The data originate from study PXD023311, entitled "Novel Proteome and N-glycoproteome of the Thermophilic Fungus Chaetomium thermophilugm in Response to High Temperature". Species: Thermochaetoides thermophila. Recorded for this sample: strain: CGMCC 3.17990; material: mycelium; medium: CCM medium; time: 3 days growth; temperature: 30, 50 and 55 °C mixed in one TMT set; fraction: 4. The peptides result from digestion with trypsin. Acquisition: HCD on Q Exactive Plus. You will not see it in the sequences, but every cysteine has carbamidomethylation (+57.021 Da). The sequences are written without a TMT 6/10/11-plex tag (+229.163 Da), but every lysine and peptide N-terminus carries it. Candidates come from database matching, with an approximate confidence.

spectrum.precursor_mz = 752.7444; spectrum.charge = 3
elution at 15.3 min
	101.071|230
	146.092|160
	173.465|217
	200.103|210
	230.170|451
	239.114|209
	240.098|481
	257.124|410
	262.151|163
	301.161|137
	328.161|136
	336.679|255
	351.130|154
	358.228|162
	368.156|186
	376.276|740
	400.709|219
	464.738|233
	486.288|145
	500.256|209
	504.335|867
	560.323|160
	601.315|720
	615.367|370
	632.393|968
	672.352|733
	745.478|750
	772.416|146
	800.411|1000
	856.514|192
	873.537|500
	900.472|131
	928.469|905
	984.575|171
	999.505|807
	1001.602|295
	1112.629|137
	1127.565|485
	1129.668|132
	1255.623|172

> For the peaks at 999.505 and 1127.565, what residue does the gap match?
Gap of 128.060 observed, consistent with residue mass 128.059 for glutamine (Q).

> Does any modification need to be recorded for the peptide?
Modifications to report: none.

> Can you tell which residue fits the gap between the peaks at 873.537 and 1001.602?
The observed gap, 128.065, agrees with the residue mass of glutamine (Q), 128.059.

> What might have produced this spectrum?
- QQDAQQAQQQQLQQK | 99%

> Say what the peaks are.
800.411 = b5; 632.393 = y3; 928.469 = b6; 504.335 = y2; 999.505 = b7; 745.478 = y4; 376.276 = y1; 672.352 = b4; 601.315 = b3; 873.537 = y5; 1127.565 = b8; 230.170 = tag ion; 257.124 = int(QQ); 615.367 = y3-NH3; 1001.602 = y6; 101.071 = imm. Q; 200.103 = int(AQ); 856.514 = y5-NH3; 1255.623 = b9; 984.575 = y6-NH3; 358.228 = b1; 772.416 = a5; 486.288 = b2; 1112.629 = y7-NH3; 328.161 = int(AQQ); 900.472 = a6